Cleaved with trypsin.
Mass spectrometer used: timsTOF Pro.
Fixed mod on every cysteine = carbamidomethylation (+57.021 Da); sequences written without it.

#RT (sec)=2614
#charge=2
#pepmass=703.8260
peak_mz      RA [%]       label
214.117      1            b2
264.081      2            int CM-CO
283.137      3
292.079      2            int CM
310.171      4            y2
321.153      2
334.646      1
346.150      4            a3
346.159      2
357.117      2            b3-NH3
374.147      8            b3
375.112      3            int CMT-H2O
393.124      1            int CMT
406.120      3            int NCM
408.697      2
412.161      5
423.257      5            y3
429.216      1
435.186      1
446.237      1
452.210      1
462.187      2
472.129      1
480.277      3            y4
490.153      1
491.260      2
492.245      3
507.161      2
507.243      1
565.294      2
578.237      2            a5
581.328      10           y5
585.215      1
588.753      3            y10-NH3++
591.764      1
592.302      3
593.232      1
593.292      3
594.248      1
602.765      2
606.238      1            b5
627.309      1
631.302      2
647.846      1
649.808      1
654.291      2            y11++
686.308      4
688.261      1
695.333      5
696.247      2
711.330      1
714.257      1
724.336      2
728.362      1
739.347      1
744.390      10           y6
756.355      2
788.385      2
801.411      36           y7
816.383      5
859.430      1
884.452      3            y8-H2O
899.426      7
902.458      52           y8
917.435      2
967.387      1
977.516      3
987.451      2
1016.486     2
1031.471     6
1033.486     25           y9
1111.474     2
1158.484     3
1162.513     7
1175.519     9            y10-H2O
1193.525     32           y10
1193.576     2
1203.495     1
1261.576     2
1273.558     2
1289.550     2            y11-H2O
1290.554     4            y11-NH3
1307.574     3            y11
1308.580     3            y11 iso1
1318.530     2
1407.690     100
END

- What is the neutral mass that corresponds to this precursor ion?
  Applying (m/z − 1.00728) × 2 yields 1405.637 Da.

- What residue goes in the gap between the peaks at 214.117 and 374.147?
  With a residue mass of 160.031, cysteine (C) with carbamidomethylation matches the gap of 160.030.

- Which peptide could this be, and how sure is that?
  VNCMTGYTGLYK (very strong)

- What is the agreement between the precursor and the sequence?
  The calculated value is m/z 703.8258, and the resulting error is +0.3 ppm.